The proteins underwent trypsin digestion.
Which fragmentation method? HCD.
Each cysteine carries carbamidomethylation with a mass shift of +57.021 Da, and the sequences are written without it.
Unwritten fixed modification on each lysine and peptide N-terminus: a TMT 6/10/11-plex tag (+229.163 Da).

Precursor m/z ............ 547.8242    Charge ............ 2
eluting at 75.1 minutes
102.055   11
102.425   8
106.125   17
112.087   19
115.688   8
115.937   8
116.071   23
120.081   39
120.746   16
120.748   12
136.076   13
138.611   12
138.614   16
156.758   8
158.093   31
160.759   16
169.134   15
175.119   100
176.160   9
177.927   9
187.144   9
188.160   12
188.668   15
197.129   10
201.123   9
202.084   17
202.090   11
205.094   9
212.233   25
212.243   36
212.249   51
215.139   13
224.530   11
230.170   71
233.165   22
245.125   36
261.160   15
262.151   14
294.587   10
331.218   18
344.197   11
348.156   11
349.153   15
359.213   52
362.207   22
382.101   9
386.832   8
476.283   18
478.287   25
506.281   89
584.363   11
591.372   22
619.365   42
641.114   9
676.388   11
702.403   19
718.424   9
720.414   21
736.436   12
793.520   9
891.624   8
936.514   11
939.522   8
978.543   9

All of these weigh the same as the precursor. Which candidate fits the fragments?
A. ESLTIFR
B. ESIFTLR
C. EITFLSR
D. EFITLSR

D; EFITLSR. Matching the b and y ions to the spectrum gives 3 for A, 3 for B, 5 for C and 8 for D.

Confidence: 0.99
Annotation: 175.119 [y(1)] | 506.281 [b(2)] | 230.170 [whole tag] | 359.213 [b(1)] | 619.365 [b(3)] | 120.081 [imm F] | 245.125 [y(2)-NH3] | 158.093 [y(1)-NH3] | 478.287 [a(2)] | 233.165 [int. FI-CO] | 362.207 [int. FIT] | 591.372 [a(3)] | 720.414 [b(4)] | 702.403 [b(4)-H2O] | 112.087 [imm R-NH3] | 476.283 [y(4)] | 331.218 [a(1)] | 261.160 [int. FI] | 262.151 [y(2)] | 215.139 [int. IT] | 736.436 [y(6)] | 344.197 [int. FIT-H2O] | 102.055 [imm E] | 197.129 [int. IT-H2O] | 201.123 [int. LS] | 718.424 [y(6)-H2O] | 187.144 [int. IT-CO]